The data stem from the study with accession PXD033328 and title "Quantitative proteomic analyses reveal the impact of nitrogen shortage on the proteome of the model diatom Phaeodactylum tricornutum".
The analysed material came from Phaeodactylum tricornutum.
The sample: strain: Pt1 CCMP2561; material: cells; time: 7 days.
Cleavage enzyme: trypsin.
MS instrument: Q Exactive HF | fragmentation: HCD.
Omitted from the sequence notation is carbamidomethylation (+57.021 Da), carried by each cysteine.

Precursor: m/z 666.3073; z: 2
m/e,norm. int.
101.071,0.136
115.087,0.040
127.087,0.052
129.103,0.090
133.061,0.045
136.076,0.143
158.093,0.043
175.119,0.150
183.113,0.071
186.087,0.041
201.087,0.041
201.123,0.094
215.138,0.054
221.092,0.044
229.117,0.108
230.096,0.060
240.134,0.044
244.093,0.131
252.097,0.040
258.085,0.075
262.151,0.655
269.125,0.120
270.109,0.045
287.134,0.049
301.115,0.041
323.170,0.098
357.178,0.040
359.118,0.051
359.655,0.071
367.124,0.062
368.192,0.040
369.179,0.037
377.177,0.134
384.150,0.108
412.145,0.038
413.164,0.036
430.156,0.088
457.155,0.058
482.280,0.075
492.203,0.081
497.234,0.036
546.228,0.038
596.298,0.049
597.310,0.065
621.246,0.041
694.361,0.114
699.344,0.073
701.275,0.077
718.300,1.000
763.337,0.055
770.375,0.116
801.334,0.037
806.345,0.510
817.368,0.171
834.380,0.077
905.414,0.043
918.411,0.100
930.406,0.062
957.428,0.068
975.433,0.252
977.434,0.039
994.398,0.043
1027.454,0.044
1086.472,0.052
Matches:
1) LDQGTVPEDDSR (confidence 99%)
Mods: none; Molecular formula: C53H86N16O24; Calculated mass: 1330.6001 Da; Precursor error: -0.0 ppm; Intensity explained: 58%; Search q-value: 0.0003; From protein: Aminopeptidase N (PTTT1_LOCUS22164, A0A8J9T5D8); Location: 134-145; Residues whose order the peaks leave open: L1-D2
Ions assigned:
175.119: y1
262.151: y2
377.177: y3
492.203: y4
621.246: y5
718.300: y6
359.655: y6(2+)
817.368: y7
918.411: y8
975.433: y9
229.117: b2
357.178: b3
158.093: y1-NH3
701.275: y6-NH3
957.428: y9-H2O
1086.472: y10-NH3
497.234: b5-H2O
596.298: b6-H2O
201.123: a2
186.087: int. QG
244.093: int. DQ
269.125: int. QGT-H2O
287.134: int. QGT
301.115: int. DQG
457.155: int. PEDD
101.071: imm(Q)